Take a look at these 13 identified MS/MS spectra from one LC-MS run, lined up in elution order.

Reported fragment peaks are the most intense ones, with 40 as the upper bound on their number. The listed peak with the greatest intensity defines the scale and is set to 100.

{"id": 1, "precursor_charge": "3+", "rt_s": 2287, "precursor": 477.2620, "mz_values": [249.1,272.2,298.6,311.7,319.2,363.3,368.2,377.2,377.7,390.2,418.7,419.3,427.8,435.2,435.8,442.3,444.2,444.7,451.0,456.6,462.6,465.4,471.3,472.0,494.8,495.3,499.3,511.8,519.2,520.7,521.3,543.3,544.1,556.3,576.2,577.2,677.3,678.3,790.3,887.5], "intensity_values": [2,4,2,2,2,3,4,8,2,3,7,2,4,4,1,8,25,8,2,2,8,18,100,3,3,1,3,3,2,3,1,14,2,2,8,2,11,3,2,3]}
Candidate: (+304.21)-HTPLTGEAGSR, firm
Calculated mass: 1428.7646 Da
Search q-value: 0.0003
From protein: Acetate kinase (ackA, A0A291QG80)
Residues: 46-56
Taxon: Streptomyces formicae
Peak identities: 471.3 is p-H2O+++, 444.2 is y9++, 543.3 is b2, 677.3 is y7, 377.2 is b4++, 442.3 is b1, 576.2 is y6, 418.7 is b5-H2O++, 435.2 is y9-H2O++, 272.2 is b2++, 427.8 is b5++, 494.8 is y10++, 390.2 is y4, 511.8 is b7-H2O++, 678.3 is y7 isotope, 520.7 is b7++, 887.5 is y9, 319.2 is y3, 544.1 is b2 isotope, 519.2 is y5, 577.2 is y6 isotope, 790.3 is y8

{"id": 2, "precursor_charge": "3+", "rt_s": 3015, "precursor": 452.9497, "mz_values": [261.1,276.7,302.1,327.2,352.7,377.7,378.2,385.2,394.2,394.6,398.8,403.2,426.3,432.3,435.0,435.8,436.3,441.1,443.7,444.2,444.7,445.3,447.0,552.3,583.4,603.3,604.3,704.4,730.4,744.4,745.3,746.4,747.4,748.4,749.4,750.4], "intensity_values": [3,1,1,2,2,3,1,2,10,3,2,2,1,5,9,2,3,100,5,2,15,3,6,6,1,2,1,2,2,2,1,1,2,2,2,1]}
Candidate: (+304.21)-NLATTTK(+304.21), good
Calculated mass: 1355.8270 Da
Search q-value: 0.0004
Peak identities: 444.7 is b6-H2O++, 394.2 is b5-H2O++, 552.3 is y2, 377.7 is y4++, 352.7 is b4++, 603.3 is b3, 403.2 is b5++, 604.3 is b3 isotope

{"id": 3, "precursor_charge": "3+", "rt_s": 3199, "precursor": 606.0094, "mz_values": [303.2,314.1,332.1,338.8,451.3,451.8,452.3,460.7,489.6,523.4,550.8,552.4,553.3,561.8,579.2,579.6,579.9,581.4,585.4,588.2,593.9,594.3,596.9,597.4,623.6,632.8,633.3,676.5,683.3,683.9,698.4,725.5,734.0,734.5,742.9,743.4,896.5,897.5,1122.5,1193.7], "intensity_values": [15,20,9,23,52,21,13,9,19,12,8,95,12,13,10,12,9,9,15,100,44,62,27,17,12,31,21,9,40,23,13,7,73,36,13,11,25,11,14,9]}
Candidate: (+42.01)-TSTPLRPTPEAATK(+304.21), firm
Calculated mass: 1815.0063 Da
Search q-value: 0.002
From protein: O-methyltransferase (KY5_6672c, A0A291QIR9)
Residues: 2-15
Taxon: Streptomyces formicae
Peak identities: 588.2 is b11-H2O++, 552.4 is y2, 734.0 is y11-H2O++, 451.3 is y1, 683.3 is b13++, 632.8 is b12++, 896.5 is b8, 314.1 is b3-H2O, 597.4 is b11++, 1122.5 is b10, 742.9 is y11++, 561.8 is b10++, 698.4 is b6, 553.3 is y2 isotope, 623.6 is y3, 897.5 is b8 isotope, 676.5 is y4-H2O, 332.1 is b3, 1193.7 is b11, 460.7 is y6++, 550.8 is y8-H2O++

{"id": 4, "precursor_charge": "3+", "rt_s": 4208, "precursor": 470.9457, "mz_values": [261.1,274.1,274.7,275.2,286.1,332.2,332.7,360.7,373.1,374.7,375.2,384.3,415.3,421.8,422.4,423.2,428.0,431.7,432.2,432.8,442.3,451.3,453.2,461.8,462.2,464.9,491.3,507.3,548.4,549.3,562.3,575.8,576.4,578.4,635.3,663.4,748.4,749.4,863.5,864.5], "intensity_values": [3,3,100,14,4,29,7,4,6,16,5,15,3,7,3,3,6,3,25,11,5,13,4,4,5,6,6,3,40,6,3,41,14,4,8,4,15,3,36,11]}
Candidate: (+304.21)-WSGLDPK(+304.21), firm
Calculated mass: 1409.8164 Da
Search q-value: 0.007
From protein: Protein translocase subunit SecD (secD, A0A291Q484)
Residues: 557-563
Taxon: Streptomyces formicae
Peak identities: 274.7 is y2++, 548.4 is y2, 863.5 is b5, 332.2 is y3++, 432.2 is b5++, 374.7 is b4++, 748.4 is b4, 451.3 is y1, 864.5 is b5 isotope, 635.3 is b3, 549.3 is y2 isotope, 491.3 is b1, 578.4 is b2, 663.4 is y3, 749.4 is b4 isotope

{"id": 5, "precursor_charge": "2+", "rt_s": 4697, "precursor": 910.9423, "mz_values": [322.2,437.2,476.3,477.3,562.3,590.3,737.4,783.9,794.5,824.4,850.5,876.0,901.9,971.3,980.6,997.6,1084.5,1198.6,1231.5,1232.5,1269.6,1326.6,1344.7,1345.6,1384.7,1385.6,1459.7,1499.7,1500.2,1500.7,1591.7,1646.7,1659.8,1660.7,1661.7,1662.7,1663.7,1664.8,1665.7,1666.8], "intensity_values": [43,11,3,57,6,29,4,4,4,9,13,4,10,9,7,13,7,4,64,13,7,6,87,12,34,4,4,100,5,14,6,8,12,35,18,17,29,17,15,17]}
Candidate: (+304.21)-GDLPYFSGGADDFR, firm
Calculated mass: 1819.8702 Da
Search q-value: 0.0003
From protein: VanW family protein (KY5_5233, A0A291QEW3)
Residues: 241-254
Taxon: Streptomyces formicae
Peak identities: 1499.7 is b12, 1344.7 is y12, 1231.5 is y11, 477.3 is b2, 322.2 is y2, 1384.7 is b11, 590.3 is b3, 997.6 is b6, 1232.5 is y11 isotope, 850.5 is b5, 1345.6 is y12 isotope, 437.2 is y3, 901.9 is p-H2O++, 824.4 is y8, 971.3 is y9, 1646.7 is b13, 1084.5 is b7, 1269.6 is b10, 980.6 is b6-NH3, 1326.6 is y12-H2O, 562.3 is a3, 737.4 is y7, 1385.6 is b11 isotope, 1198.6 is b9, 1459.7 is y13

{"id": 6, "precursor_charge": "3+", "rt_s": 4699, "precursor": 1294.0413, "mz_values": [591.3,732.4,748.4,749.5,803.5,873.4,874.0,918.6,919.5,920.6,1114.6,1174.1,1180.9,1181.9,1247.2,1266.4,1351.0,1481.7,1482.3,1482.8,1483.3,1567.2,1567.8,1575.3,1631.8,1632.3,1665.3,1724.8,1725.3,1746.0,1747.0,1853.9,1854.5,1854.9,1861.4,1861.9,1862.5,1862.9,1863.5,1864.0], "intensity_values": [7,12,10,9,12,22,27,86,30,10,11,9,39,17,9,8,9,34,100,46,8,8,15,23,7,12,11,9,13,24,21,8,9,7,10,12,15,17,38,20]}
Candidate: (+304.21)-QSVIADPVSVSFGTQQWPHTDDK(+304.21)PVTK(+304.21), good
Calculated mass: 3879.0988 Da
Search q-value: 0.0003
Peak identities: 918.6 is b6, 1180.9 is y5, 1481.7 is y21++, 919.5 is b6 isotope, 1746.0 is y10, 1575.3 is y23++, 873.4 is y10++, 1747.0 is y10 isotope, 1181.9 is y5 isotope, 803.5 is b5, 732.4 is b4, 1665.3 is b25++, 1114.6 is b8, 748.4 is y4, 1351.0 is b22++, 1724.8 is y26++, 1247.2 is y16++, 1174.1 is y15++, 1567.2 is b23++, 591.3 is a3

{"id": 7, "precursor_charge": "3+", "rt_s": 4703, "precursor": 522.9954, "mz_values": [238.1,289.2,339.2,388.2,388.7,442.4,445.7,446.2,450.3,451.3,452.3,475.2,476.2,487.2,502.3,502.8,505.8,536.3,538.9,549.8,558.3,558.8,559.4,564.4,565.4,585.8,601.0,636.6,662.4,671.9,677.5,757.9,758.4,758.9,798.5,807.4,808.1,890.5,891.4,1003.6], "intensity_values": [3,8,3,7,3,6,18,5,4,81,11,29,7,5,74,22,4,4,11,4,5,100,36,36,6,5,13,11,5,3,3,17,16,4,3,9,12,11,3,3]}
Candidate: (+304.21)-NATALDLIK(+304.21), good; else (+304.21)-M(+15.99)PLVEIIK(+304.21), speculative
Another sequence also explains some of the peaks.
Calculated mass: 1565.9638 Da
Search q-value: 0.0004
From protein: SIMPL domain-containing protein (KY5_1973c, A0A291Q5H4)
Residues: 57-65
Taxon: Streptomyces formicae
Peak identities for the first candidate: 558.8 is b8++, 451.3 is y1, 502.3 is b7++, 564.4 is y2, 445.7 is b6++, 758.4 is b5-NH3, 452.3 is y1 isotope, 890.5 is b6, 565.4 is y2 isotope, 662.4 is b4, 549.8 is b8-H2O++, 1003.6 is b7, 891.4 is b6 isotope, 677.5 is y3, 339.2 is y3++

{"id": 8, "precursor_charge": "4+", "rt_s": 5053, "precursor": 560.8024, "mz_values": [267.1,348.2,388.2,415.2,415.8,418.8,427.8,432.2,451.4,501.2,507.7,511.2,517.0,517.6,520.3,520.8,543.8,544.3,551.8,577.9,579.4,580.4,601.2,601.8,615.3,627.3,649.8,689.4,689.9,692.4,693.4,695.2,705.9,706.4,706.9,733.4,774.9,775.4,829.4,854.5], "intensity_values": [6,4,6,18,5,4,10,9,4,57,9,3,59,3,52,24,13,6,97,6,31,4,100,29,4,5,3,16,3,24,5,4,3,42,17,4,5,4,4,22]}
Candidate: (+304.21)-AWGRPVDDPLHLFAADR, firm
Calculated mass: 2239.1823 Da
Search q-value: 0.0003
From protein: Enhanced intracellular survival protein (KY5_3702, A0A291QA97)
Residues: 270-286
Taxon: Streptomyces formicae
Peak identities: 601.2 is b8++, 517.0 is b11+++, 520.3 is y9++, 706.4 is b10++, 579.4 is y5, 692.4 is y6, 854.5 is b5-H2O, 415.2 is y4-NH3 or y7++, 689.4 is b16+++, 543.8 is b7++, 432.2 is y4, 577.9 is y10++, 388.2 is b4++, 693.4 is y6 isotope, 774.9 is b11++, 580.4 is y5 isotope, 829.4 is y7, 775.4 is b4, 733.4 is y13++, 649.8 is b9++

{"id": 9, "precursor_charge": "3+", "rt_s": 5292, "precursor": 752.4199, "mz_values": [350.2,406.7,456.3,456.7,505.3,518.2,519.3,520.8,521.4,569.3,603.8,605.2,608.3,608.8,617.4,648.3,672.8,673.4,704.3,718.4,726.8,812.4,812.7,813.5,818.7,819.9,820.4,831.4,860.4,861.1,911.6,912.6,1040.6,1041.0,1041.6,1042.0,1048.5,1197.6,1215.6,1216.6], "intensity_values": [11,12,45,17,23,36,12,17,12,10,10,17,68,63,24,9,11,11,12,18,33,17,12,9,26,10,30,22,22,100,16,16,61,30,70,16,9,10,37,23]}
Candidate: (+304.21)-SLPPLVEPASELTVDEVR, good
Calculated mass: 2254.2381 Da
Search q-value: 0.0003
From protein: Probable adenylyltransferase/sulfurtransferase MoeZ (KY5_5290, A0A291QFH4)
Residues: 2-19
Taxon: Streptomyces formicae
Peak identities: 608.3 is y11++, 1040.6 is b7, 456.3 is b6++, 1215.6 is y11, 518.2 is y4, 820.4 is b13++, 1041.0 is b17++, 617.4 is y5, 505.3 is b2, 1216.6 is y11 isotope, 860.4 is b14-H2O++, 831.4 is y7, 718.4 is y6, 812.4 is b5, 605.2 is b9++, 911.6 is b6, 519.3 is y4 isotope, 672.8 is y12++, 648.3 is b10++

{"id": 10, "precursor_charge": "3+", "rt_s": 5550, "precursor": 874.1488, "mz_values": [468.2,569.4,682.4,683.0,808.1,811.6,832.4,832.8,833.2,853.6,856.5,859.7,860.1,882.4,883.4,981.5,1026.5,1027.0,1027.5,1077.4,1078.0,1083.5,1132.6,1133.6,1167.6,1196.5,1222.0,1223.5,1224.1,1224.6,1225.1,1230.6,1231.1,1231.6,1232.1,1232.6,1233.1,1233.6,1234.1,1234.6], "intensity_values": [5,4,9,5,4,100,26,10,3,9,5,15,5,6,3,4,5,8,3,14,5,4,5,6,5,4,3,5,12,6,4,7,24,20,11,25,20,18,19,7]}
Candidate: (+304.21)-YTPTDVFETLPRPELTPALR, good
Calculated mass: 2619.4233 Da
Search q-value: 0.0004
From protein: site-specific DNA-methyltransferase (adenine-specific) (KY5_6035, A0A291QHY2)
Residues: 1253-1272
Taxon: Streptomyces formicae
Peak identities: 811.6 is y14-H2O++, 1077.4 is y19++, 1224.1 is b19++, 682.4 is y12++, 1027.0 is y18++, 882.4 is b5, 468.2 is b1, 981.5 is b6, 569.4 is b2, 883.4 is b5 isotope

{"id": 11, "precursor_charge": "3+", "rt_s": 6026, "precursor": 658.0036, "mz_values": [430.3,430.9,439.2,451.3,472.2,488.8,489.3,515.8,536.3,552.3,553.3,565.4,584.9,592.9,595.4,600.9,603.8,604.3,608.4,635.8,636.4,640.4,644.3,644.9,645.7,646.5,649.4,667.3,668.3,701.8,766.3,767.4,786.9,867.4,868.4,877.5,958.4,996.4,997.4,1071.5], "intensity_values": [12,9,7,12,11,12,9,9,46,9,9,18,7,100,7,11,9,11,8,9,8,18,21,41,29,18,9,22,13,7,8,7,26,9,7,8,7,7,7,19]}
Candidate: (+304.21)-TWVSVVETVDDFDR, good
Calculated mass: 1970.9910 Da
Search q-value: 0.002
From protein: Uncharacterized protein (KY5_5218, A0A291QFE4)
Residues: 217-230
Taxon: Streptomyces formicae
Peak identities: 667.3 is y5, 644.3 is b9-H2O++, 603.8 is b8++, 553.3 is b7++, 867.4 is y7, 552.3 is y4, 766.3 is y6, 877.5 is b5, 996.4 is y8, 701.8 is b10-H2O++, 439.2 is b5++, 958.4 is b6-H2O

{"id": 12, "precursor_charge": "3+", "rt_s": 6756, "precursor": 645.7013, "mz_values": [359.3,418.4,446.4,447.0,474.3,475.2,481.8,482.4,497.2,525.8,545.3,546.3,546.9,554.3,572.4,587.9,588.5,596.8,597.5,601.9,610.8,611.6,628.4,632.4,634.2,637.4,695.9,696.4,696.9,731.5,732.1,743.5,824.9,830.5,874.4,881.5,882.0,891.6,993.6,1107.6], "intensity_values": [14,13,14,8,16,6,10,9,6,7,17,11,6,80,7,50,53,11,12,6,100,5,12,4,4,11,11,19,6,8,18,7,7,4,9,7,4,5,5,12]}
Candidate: (+304.21)-M(+15.99)LINVAETVVADALR, good
Calculated mass: 1934.0831 Da
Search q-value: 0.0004
From protein: phosphoenolpyruvate--glycerone phosphotransferase (KY5_0811, A0A291Q277)
Residues: 3-17
Taxon: Streptomyces formicae
Peak identities: 587.9 is b8-H2O++, 545.3 is y5, 474.3 is y4, 359.3 is y3, 446.4 is b5++, 637.4 is b9-H2O++, 596.8 is b8++, 695.9 is b10++, 481.8 is b6++, 874.4 is b5-NH3, 731.5 is b11++, 572.4 is y11++, 743.5 is y7, 475.2 is y4 isotope, 891.6 is b5

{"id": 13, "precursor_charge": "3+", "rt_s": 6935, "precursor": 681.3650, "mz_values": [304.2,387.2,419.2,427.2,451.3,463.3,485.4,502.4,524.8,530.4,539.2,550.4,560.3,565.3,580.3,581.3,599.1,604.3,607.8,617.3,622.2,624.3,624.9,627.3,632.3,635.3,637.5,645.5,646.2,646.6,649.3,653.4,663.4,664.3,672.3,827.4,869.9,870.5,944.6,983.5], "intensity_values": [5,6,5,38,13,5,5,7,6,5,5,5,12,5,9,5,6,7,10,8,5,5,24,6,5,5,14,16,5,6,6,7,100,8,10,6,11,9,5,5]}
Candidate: (+304.21)-ALDALAEAGVTVHADER, good
Calculated mass: 2041.0765 Da
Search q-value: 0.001
From protein: Gamma-glutamyl phosphate reductase (proA, A0A291Q8B3)
Residues: 287-303
Taxon: Streptomyces formicae
Peak identities: 869.9 is b15++, 604.3 is b3, 827.4 is y7, 627.3 is y5, 983.5 is y9, 530.4 is b8++, 419.2 is y3, 304.2 is y2

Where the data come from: The origin of the sample is Streptomyces formicae. Sample conditions: material: whole-cell biomass; medium: SFM agar; time: 5 days growth. The sample was digested using trypsin. Spectra were recorded on Orbitrap Eclipse using CID fragmentation. Fragment m/z values are accurate only to about 0.5.